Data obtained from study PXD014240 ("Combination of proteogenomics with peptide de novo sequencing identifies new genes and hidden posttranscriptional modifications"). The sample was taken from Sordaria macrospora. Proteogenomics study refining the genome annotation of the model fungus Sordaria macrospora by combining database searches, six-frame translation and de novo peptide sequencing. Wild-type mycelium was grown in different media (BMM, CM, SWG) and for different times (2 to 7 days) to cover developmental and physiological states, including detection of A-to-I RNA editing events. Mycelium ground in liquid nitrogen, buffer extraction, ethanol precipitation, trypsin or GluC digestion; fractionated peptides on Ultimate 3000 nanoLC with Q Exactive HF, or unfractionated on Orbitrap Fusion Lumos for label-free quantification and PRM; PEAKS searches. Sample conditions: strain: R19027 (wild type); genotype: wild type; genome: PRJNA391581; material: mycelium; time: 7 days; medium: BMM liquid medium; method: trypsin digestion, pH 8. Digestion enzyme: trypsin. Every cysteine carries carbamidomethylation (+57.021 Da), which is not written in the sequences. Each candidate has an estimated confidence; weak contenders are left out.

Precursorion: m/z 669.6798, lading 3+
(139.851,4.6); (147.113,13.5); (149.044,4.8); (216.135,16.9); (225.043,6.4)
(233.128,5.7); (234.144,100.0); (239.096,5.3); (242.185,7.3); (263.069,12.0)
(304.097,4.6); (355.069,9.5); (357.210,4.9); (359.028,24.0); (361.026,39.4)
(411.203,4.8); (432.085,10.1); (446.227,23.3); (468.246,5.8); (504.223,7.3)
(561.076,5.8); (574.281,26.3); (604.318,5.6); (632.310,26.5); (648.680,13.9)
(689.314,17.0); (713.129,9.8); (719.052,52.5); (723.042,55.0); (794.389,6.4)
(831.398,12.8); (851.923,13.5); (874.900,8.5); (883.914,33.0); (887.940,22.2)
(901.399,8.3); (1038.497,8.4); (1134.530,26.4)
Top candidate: IKDM[Oxidation]LQKPYGKDGAPDSK (strong, 90%)
Formula: C87H143N23O29S
Monoisotopic mass: 2006.0143 Da
Mass error: +1.6 ppm
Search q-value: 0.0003
Protein match: Hemerythrin-like domain-containing protein (SMACR_12124, A0A8S8ZZ56)
Location: 140-157
Species: Sordaria macrospora
Observed mass: 2006.018 Da
Peak annotations:
(139.851,4.6) "unknown"; (147.113,13.5) "y1"; (149.044,4.8) "unknown"; (216.135,16.9) "y2-18"; (225.043,6.4) "unknown"
(233.128,5.7) "unknown"; (234.144,100.0) "y2"; (239.096,5.3) "unknown"; (242.185,7.3) "b2"; (263.069,12.0) "unknown"
(304.097,4.6) "unknown"; (355.069,9.5) "unknown"; (357.210,4.9) "b3"; (359.028,24.0) "unknown"; (361.026,39.4) "unknown"
(411.203,4.8) "unknown"; (432.085,10.1) "unknown"; (446.227,23.3) "y4"; (468.246,5.8) "unknown"; (504.223,7.3) "unknown"
(561.076,5.8) "unknown"; (574.281,26.3) "y6"; (604.318,5.6) "unknown"; (632.310,26.5) "unknown"; (648.680,13.9) "unknown"
(689.314,17.0) "y7"; (713.129,9.8) "unknown"; (719.052,52.5) "unknown"; (723.042,55.0) "unknown"; (794.389,6.4) "unknown"
(831.398,12.8) "unknown"; (851.923,13.5) "unknown"; (874.900,8.5) "y16-17^2+"; (883.914,33.0) "unknown"; (887.940,22.2) "unknown"
(901.399,8.3) "unknown"; (1038.497,8.4) "unknown"; (1134.530,26.4) "y11"